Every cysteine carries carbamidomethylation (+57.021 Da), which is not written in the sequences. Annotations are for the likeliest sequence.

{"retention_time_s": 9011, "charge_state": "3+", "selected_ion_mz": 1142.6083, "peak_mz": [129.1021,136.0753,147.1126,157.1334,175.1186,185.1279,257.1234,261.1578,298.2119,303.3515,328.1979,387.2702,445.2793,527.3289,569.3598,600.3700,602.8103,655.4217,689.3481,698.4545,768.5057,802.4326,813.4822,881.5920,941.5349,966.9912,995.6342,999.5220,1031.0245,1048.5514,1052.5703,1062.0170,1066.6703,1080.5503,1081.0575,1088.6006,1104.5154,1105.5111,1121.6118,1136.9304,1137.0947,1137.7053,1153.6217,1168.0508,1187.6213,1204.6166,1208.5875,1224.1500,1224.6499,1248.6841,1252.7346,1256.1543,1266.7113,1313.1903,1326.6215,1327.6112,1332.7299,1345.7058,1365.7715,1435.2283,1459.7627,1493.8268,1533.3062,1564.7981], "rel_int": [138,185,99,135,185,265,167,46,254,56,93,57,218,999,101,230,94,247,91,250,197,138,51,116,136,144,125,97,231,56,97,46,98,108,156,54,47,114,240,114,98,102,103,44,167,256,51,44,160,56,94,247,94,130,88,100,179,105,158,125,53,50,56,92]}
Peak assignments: 175.1186 (y1+ +R), 527.3289 (y5+), 655.4217 (y6+ +K), 768.5057 (y7+ +L), 881.5920 (y8+ +L), 995.6342 (y9+ +N), 1066.6703 (y10+ +A), 1137.7053 (y11+ +A), 569.3598 (y11++), 1252.7346 (y12+ +D), 1136.9304 (prec-NH3+++), 257.1234 (int AAN)
Sequence: SIIFIDEIHTLVGAGATSGGSM[+15.9949]DAANLLKPALAR (very likely, 90%)
Modified residues: oxidation on M22; Elemental formula: C150H249N41O48S; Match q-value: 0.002; Residues whose order the peaks leave open: S1-M22, P30-A33

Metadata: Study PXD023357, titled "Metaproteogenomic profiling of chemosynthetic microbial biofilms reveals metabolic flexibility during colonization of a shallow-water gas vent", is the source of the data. Experimental condition: organism: microbial mat metagenome (Epsilon- and Gammaproteobacteria); material: filamentous microbial biofilm; setting: shallow-water marine gas vent, about 3 m depth; extract: total protein, Laemmli buffer and urea, in-gel trypsin digest; method: label-free nanoLC-MS/MS, C18, Q Exactive HF, data-dependent acquisition. Digestion of the proteins employed trypsin.